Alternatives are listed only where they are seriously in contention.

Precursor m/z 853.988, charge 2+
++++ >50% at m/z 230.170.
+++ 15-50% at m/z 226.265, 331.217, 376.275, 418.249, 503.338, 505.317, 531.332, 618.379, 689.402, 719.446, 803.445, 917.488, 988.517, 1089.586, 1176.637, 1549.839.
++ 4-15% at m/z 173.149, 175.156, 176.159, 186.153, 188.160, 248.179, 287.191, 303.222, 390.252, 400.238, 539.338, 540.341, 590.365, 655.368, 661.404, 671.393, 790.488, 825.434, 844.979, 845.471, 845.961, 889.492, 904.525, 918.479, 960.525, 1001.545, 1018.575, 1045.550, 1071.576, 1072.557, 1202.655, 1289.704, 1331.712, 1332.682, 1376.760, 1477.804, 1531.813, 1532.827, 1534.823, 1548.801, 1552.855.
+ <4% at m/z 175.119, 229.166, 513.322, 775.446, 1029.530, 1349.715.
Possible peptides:
- [+229.1629]-TSLSANNATLEK[+229.1629] - 0.99
Formula: C67[13C]8H129N17[15N]2O25 | Calculated mass: 1705.9616 Da | Backbone bonds with an ion: 10 of 11 | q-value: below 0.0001 | Source protein: Hyaluronan mediated motility receptor (HMMR, O75330) | Species: Homo sapiens
Assigned peaks: 230.170 = cleaved tag, 303.222 = a(1)+, 331.217 = b(1)+, 376.275 = y(1)+, 390.252 = a(2)+, 400.238 = b(2)-H2O+, 418.249 = b(2)+, 503.338 = a(3)+, 505.317 = y(2)+, 513.322 = b(3)-H2O+, 531.332 = b(3)+, 661.404 = a(5)+, 671.393 = b(5)-H2O+, 689.402 = b(5)+, 719.446 = y(4)+, 775.446 = a(6)+, 790.488 = y(5)+, 803.445 = b(6)+, 844.979 = parent-H2O++, 845.471 = parent-NH3++, 889.492 = a(7)+, 904.525 = y(6)+, 917.488 = b(7)+, 960.525 = a(8)+, 988.517 = b(8)+, 1001.545 = y(7)-NH3+, 1018.575 = y(7)+, 1071.576 = b(9)-H2O+, 1072.557 = b(9)-NH3+, 1089.586 = b(9)+, 1176.637 = y(9)+, 1202.655 = b(10)+, 1331.712 = b(11)+, 1376.760 = y(11)+

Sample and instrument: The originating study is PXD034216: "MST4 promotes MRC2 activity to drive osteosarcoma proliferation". The origin of the sample is Homo sapiens. Protease for the digest: trypsin. Fragmentation was carried out by HCD, with Orbitrap Fusion as the instrument.